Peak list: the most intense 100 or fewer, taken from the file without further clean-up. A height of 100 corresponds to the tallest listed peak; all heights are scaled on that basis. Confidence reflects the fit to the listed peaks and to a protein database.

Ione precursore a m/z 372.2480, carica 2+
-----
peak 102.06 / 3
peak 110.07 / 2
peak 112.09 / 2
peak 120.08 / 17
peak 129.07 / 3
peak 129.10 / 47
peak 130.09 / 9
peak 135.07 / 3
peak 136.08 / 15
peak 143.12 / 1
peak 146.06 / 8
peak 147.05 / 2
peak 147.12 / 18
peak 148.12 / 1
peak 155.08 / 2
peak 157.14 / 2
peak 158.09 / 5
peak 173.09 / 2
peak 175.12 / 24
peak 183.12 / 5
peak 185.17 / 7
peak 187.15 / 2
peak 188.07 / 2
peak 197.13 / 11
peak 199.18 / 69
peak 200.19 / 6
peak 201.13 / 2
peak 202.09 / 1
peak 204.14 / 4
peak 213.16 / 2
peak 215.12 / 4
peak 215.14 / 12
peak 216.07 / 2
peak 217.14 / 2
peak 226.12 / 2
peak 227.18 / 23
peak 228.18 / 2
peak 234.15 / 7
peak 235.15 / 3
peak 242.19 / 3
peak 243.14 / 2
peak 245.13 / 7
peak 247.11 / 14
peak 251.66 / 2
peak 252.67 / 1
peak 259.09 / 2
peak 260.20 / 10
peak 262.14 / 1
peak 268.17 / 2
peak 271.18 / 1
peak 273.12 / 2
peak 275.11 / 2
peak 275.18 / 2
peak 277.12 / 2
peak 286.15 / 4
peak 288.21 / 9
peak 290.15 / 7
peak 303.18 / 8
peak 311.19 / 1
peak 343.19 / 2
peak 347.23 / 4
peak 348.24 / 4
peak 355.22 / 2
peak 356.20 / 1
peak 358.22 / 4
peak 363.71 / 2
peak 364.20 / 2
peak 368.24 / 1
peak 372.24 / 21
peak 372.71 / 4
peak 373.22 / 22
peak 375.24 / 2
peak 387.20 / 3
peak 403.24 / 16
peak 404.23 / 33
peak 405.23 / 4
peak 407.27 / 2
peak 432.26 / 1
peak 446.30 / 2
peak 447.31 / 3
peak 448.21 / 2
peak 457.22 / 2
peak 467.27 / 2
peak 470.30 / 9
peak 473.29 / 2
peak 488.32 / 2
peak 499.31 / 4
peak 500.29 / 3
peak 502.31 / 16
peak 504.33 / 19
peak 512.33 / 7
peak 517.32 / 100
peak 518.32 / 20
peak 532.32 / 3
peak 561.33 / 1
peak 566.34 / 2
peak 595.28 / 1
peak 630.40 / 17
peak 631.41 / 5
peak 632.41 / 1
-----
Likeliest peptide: IIITAGR, probability 99%
PTMs: none; Chemical formula: C33H62N10O9; Calculated monoisotopic mass: 742.4701 Da; Backbone bonds with an ion: 5 of 6; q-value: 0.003; Protein match: Glycosyltransferase family 4 protein (CNY62_02900, A0A1D2KXV3); Position in protein: 209-215; Neutral mass: 742.481 Da; Residues the ladder does not order: A5-G6
Fragment ions: immonium R-NH3 (112.09), int. AG (129.07), int. TA-H2O (155.08), y1-NH3 (158.09), int. TA (173.09), y1 (175.12), int. IT-CO (187.15), int. IT-H2O (197.13), a2 (199.18), a2 M+1 (200.19), y2-NH3 (215.12), int. IT (215.14), b2 (227.18), b2 M+1 (228.18), y3-NH3 (286.15), y3 (303.18), y4-NH3 (387.20), y4 (404.23), y4 M+1 (405.23), y5-H2O (499.31), y5-NH3 (500.29), y5 (517.32), y5 M+1 (518.32), y6 (630.40), y6 M+1 (631.41), y6 M+2 (632.41)

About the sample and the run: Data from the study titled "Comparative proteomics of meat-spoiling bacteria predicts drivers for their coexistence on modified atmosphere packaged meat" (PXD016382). Protease for the digest: trypsin. These are HCD spectra acquired on Q Exactive HF-X.